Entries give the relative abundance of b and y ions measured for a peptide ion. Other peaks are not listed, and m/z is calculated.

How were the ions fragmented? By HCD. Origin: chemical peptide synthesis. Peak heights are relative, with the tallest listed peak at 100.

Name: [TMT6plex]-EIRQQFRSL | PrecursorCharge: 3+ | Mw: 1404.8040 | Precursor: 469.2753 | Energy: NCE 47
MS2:
(132.102,15) (y1)
(219.134,9) (y2)
(314.703,23) (b3²⁺)
(359.213,100) (b1)
(375.235,9) (y3)
(378.732,9) (b4²⁺)
(442.761,16) (b5²⁺)
(467.764,15) (y7²⁺)
(472.297,27) (b2)
(516.295,10) (b6²⁺)
(522.303,12) (y4)
(524.307,7) (y8²⁺)
(628.398,6) (b3)
(650.362,8) (y5)
(778.421,7) (y6)
(1031.583,2) (b6)
END

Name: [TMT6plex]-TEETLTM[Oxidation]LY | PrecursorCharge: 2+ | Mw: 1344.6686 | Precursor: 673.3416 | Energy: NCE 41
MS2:
(182.081,11) (y1)
(295.165,6) (y2)
(331.218,6) (b1)
(460.260,17) (b2)
(589.303,51) (b3)
(690.351,100) (b4)
(803.435,38) (b5)
(904.482,23) (b6)
(1051.518,2) (b7)
END

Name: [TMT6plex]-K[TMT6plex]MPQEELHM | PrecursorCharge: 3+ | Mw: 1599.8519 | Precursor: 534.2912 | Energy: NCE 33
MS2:
(150.058,4) (y1)
(287.117,27) (y2)
(294.218,4) (b1²⁺)
(359.738,9) (b2²⁺)
(400.201,4) (y3)
(472.294,9) (b4²⁺)
(536.815,25) (b5²⁺)
(587.428,1) (b1)
(601.336,100) (b6²⁺)
(657.878,59) (b7²⁺)
(718.469,2) (b2)
(726.408,1) (b8²⁺)
END

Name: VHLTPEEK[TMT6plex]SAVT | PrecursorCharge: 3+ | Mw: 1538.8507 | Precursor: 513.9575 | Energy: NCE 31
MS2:
(110.071,19) (imm H)
(120.066,43) (y1)
(219.134,24) (y2)
(237.135,81) (b2)
(339.184,13) (b6²⁺)
(350.219,69) (b3)
(403.706,7) (b7²⁺)
(451.266,82) (b4)
(582.335,42) (b8²⁺)
(625.851,41) (b9²⁺)
(652.369,41) (y10²⁺)
(661.369,100) (b10²⁺)
(677.362,21) (b6)
(710.904,27) (b11²⁺)
END